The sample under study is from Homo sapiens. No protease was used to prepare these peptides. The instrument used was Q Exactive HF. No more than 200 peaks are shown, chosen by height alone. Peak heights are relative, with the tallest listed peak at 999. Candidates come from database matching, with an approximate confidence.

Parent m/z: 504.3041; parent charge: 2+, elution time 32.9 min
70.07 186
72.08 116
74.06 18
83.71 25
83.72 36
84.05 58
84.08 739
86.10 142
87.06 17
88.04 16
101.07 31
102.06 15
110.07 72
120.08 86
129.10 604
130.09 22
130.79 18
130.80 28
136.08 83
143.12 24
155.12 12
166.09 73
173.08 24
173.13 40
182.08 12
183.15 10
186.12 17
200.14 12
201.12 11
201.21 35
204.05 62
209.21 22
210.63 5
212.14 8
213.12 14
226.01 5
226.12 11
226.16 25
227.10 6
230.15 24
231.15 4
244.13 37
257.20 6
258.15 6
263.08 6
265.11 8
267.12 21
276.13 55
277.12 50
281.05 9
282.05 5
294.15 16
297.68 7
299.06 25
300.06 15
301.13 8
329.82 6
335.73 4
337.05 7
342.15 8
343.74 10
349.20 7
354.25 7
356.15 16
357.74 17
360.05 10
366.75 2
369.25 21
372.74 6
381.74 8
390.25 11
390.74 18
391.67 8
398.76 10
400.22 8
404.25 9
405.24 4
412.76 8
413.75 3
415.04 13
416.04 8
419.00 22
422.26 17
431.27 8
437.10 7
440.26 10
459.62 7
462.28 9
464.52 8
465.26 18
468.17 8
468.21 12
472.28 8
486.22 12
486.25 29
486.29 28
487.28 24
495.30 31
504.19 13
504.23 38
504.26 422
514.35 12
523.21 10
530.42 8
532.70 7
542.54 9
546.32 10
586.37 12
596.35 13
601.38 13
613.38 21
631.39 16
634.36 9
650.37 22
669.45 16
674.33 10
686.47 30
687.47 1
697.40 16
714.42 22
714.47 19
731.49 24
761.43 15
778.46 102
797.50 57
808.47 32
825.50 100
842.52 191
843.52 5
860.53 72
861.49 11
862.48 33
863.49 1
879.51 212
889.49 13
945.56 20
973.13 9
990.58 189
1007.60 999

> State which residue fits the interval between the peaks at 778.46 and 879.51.
Peak-to-peak difference 101.05; matches threonine (T), residue mass 101.05.

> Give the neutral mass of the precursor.
Evaluating 2 × (m/z − 1.00728) gives 1006.594 Da.

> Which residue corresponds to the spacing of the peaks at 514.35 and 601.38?
The gap comes to 87.03. The residue that fits is serine (S), residue mass 87.03.

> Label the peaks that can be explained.
m/z 166.09: y1
m/z 294.15: y2
m/z 650.37: y5
m/z 778.46: y6
m/z 879.51: y7
m/z 440.26: y7^2+
m/z 230.15: b2
m/z 514.35: b4
m/z 601.38: b5
m/z 357.74: b6^2+
m/z 842.52: b7
m/z 276.13: y2-H2O
m/z 277.12: y2-NH3
m/z 761.43: y6-NH3
m/z 861.49: y7-H2O
m/z 862.48: y7-NH3
m/z 212.14: b2-H2O
m/z 213.12: b2-NH3
m/z 825.50: b7-NH3
m/z 412.76: b7-H2O^2+
m/z 495.30: p-H2O^2+
m/z 1007.60: p
m/z 74.06: imm(T)
m/z 84.05: imm(Q-NH3)
m/z 84.08: imm(K-NH3)
m/z 86.10: imm(L/I)
m/z 101.07: imm(Q)
m/z 120.08: imm(F)
m/z 843.52: b7 M+1
m/z 863.49: y7-NH3 M+1

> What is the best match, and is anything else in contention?
KTKRSIQF
Match probability: 99%

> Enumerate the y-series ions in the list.
y1, y2, y5, y6 and y7.

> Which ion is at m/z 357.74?
The ion observed at m/z 357.74 is b6^2+. It represents the first 6 residues (KTKRSI), charge 2+.

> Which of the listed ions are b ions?
b2, b4, b5, b6 and b7.

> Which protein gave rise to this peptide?
Tubulin alpha-1B chain (TUBA1B, P68363), residues 336 to 343; it is shared, with other genes numbering 1.